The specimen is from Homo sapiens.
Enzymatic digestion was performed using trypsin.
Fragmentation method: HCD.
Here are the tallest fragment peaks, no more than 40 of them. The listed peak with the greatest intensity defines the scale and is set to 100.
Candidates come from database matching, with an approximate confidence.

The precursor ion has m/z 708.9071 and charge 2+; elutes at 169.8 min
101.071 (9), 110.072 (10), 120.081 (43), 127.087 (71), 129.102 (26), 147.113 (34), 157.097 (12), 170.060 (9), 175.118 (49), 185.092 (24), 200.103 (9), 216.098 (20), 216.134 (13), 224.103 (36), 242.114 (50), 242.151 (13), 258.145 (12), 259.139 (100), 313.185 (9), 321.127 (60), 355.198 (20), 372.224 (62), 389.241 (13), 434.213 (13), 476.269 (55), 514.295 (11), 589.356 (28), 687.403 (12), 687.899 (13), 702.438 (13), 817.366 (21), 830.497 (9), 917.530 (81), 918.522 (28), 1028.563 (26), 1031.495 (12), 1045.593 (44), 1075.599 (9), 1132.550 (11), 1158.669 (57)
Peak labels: immonium Q at 101.071, y1-18 at 129.102, y1 at 147.113, int. QS at 216.098, b2-17 at 242.114, int. LQ at 242.151, y2-18 at 258.145, b2 at 259.139, b3-17 at 355.198, b3 at 372.224, y3 at 389.241, y4 at 476.269, y9-18(2+) at 514.295, y5 at 589.356, y6 at 702.438, y7 at 830.497, y8 at 917.530, b9 at 1028.563, y9 at 1045.593, y10 at 1158.669
ID: [Carbamyl]-SKLQSQLLSLEK
Posterior probability: 99%
Lower-ranked matches: n/a
Molecular formula: C61H109N17O21
Precursor mass error: +0.9 ppm
Neutral mass: 1415.800 Da
Stretches of unproven order: S1-K2, L10-E11